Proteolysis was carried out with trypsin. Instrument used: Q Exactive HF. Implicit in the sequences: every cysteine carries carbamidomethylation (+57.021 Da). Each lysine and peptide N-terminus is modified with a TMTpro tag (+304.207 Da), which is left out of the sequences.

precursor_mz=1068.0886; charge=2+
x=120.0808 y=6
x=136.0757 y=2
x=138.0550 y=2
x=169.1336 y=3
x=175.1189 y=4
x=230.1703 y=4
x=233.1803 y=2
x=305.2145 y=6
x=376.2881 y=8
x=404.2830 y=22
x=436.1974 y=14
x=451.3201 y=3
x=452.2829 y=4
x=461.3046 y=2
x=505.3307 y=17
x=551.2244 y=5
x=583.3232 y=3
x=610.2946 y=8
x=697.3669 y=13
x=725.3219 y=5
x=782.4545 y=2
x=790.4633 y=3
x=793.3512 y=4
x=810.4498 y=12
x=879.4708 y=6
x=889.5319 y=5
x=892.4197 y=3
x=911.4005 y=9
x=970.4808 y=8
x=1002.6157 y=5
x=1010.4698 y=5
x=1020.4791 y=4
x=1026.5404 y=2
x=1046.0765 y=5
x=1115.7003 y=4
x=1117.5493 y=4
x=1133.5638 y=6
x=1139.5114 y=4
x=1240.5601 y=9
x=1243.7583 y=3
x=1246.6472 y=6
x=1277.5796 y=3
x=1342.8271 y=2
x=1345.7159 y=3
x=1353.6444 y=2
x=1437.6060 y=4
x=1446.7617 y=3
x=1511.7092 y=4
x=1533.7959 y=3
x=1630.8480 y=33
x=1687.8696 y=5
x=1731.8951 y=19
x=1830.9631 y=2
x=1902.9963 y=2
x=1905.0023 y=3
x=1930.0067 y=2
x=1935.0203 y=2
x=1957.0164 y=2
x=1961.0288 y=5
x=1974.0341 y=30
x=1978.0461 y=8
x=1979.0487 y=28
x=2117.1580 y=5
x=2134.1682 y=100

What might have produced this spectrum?
VTPSTVLLQVLEDTCR
Match confidence: secure, 99%
Could also be: none

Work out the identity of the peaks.
175.12 -> y1, 305.21 -> whole tag, 376.29 -> a1, 404.28 -> b1, 436.20 -> y3, 505.33 -> b2, 551.22 -> y4, 790.46 -> b5, 793.35 -> y6, 889.53 -> b6, 892.42 -> y7, 1002.62 -> b7, 1020.48 -> y8, 1115.70 -> b8, 1133.56 -> y9, 1243.76 -> b9, 1246.65 -> y10, 1342.83 -> b10, 1345.72 -> y11, 1446.76 -> y12, 1533.80 -> y13, 1630.85 -> y14, 1731.90 -> y15

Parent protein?
Tether containing UBX domain for GLUT4 (Aspscr1, A6HLH6), residues 26 to 41.